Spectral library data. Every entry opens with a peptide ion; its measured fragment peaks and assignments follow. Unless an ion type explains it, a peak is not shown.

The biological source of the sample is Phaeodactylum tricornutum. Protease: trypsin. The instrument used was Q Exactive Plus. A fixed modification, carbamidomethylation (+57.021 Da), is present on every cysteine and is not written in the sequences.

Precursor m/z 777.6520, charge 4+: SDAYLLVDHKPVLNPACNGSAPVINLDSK
	228.134 [13] (LN internal)
	234.144 [31] (y2)
	274.102 [29] (b3)
	283.139 [6] (NPA internal)
	310.211 [9] (PVL internal)
	349.169 [10] (y3)
	409.170 [9] (a4)
	424.253 [15] (PVLN internal)
	437.165 [17] (b4)
	443.254 [43] (y8++)
	462.253 [9] (y4)
	522.253 [7] (a5)
	537.340 [5] (PVINL internal)
	550.249 [16] (b5)
	576.297 [32] (y5)
	652.365 [17] (PVINLD internal)
	663.332 [11] (b6)
	689.382 [51] (y6)
	774.905 [9] (b14-NH3++)
	783.417 [15] (b14++)
	788.448 [24] (y7)
	867.467 [15] (b16++)
	885.500 [100] (y8)
	947.477 [7] (b17++)
	956.538 [12] (y9)
	1067.525 [8] (b20-H2O++)
	1142.585 [8] (b10)
	1565.826 [12] (b14)
Confidence: confident

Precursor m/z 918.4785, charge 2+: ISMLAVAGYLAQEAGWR
	136.075 [18] (imm(Y))
	159.091 [8] (imm(W))
	175.119 [27] (y1)
	201.123 [14] (b2)
	219.079 [10] (SM internal)
	245.130 [5] (ML internal)
	284.197 [9] (LAV internal)
	292.129 [5] (AGY internal)
	314.152 [39] (b3-H2O)
	316.167 [14] (MLA internal)
	332.163 [32] (b3)
	403.199 [40] (SMLA internal)
	418.219 [14] (y3)
	489.254 [23] (y4)
	516.283 [9] (b5)
	618.299 [11] (y5)
	746.358 [17] (y6)
	817.390 [33] (y7)
	930.478 [27] (y8)
	1093.546 [23] (y9)
	1150.564 [96] (y10)
	1221.602 [100] (y11)
	1320.669 [46] (y12)
	1391.706 [32] (y13)
Confidence: confident